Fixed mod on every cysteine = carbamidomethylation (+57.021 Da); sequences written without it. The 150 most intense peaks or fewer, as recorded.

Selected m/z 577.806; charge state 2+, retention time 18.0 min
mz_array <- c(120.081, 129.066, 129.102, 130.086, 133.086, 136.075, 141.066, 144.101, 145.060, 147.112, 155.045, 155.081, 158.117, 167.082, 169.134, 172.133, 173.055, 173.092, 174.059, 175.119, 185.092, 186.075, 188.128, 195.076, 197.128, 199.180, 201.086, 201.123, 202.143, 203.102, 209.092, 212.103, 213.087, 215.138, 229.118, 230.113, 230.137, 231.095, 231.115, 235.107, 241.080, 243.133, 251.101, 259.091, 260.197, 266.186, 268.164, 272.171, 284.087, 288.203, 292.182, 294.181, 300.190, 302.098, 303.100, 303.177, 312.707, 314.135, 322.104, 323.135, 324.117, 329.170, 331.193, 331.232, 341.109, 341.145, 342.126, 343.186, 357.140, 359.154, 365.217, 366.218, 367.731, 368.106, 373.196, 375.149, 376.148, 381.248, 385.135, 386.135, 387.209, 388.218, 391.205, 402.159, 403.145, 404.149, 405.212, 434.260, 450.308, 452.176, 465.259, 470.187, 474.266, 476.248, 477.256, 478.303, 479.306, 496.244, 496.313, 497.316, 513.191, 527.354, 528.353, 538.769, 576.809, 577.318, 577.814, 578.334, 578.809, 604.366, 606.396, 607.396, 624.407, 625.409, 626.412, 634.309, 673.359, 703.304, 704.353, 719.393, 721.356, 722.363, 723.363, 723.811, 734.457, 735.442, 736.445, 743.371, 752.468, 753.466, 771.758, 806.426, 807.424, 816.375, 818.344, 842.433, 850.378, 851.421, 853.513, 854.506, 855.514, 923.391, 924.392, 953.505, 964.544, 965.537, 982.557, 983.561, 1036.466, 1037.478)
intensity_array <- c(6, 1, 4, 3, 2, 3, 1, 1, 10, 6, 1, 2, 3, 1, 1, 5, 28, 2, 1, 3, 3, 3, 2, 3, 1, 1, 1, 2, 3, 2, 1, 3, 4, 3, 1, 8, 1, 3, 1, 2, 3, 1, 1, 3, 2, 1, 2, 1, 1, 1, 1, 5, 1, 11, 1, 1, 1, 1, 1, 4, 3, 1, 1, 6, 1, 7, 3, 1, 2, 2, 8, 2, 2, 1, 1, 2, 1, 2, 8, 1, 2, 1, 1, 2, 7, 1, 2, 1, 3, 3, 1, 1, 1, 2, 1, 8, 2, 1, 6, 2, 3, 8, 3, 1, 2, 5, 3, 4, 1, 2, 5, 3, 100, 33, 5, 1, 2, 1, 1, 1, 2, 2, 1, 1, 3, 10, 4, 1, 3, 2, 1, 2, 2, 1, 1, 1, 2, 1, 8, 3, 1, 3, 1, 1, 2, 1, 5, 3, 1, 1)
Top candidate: (carb)-EETQPPVALK
P(correct): 99%
Mods: carbamylation on the N-terminus
Formula: C50H83N13O18
Theoretical neutral mass: 1153.5979 Da
Cleavages seen: 8 of 9
From protein: SERPINE1 mRNA-binding protein 1 (SERBP1, Q8NC51)
Location: 93-102
Organism: Homo sapiens
Neutral mass: 1153.597 Da
Residues whose order the peaks leave open: P6-V7
Ion assignments:
| m/z | ion |
|---|---|
| 129.102 | y1-H2O |
| 130.086 | y1-NH3 |
| 145.060 | a1 |
| 147.112 | y1 |
| 169.134 | int. PV-CO |
| 173.055 | b1 |
| 174.059 | b1 isotope |
| 197.128 | int. PV |
| 203.102 | int. ET-CO |
| 212.103 | int. TQ-H2O |
| 213.087 | int. ET-H2O |
| 230.113 | int. TQ |
| 231.095 | int. ET |
| 231.115 | int. TQ isotope |
| 260.197 | y2 |
| 268.164 | int. PVA |
| 284.087 | b2-H2O |
| 294.181 | int. PPV |
| 302.098 | b2 |
| 303.100 | b2 isotope |
| 312.707 | y6^2+ |
| 331.232 | y3 |
| 341.145 | int. ETQ-H2O |
| 359.154 | int. ETQ |
| 365.217 | int. PPVA |
| 366.218 | int. PPVA isotope |
| 375.149 | a3 |
| 381.248 | int. PVAL |
| 385.135 | b3-H2O |
| 386.135 | b3-H2O isotope |
| 403.145 | b3 |
| 404.149 | b3 isotope |
| 478.303 | int. PPVAL |
| 479.306 | int. PPVAL isotope |
| 513.191 | b4-H2O |
| 527.354 | y5 |
| 528.353 | y5 isotope |
| 624.407 | y6 |
| 625.409 | y6 isotope |
| 626.412 | y6 2nd isotope |
| 735.442 | y7-NH3 |
| 736.445 | y7-NH3 isotope |
| 752.468 | y7 |
| 753.466 | y7 isotope |
| 853.513 | y8 |
| 964.544 | y9-H2O |
| 982.557 | y9 |
| 983.561 | y9 isotope |

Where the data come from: The biological source of the sample is Homo sapiens. Proteolysis was carried out with trypsin. Frag. method: HCD.